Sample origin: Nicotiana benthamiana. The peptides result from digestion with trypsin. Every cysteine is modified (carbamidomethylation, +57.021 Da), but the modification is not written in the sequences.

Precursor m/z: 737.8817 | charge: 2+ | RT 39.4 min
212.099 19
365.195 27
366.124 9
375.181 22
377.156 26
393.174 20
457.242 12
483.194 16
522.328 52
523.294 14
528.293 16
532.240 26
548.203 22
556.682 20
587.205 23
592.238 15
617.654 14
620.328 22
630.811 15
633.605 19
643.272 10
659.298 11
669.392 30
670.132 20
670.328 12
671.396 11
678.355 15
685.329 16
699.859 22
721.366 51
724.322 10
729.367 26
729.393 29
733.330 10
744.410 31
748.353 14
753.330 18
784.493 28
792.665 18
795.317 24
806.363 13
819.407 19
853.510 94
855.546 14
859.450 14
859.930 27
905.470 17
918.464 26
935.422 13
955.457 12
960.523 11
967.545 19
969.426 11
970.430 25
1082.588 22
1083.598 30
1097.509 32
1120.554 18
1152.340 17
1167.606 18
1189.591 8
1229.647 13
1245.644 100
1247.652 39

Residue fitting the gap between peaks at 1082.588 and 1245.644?
They sit 163.056 apart, and that matches tyrosine (Y) (residue mass 163.063).

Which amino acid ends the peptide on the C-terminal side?
K, lysine.

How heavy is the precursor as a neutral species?
1473.749 Da, where the mass equals 2 times (m/z − 1.00728).

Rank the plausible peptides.
TQYDNALFYVIK (very strong)

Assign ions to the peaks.
  212.099 b2-18
  393.174 b3
  522.328 y4
  669.392 y5
  678.355 y11-18^2+
  729.367 precursor-17^2+
  806.363 b7
  853.510 y7
  935.422 b8-18
  967.545 y8
  1082.588 y9
  1083.598 y9 M+1
  1245.644 y10

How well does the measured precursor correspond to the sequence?
Calculated m/z: 737.8825; error: -1.0 ppm.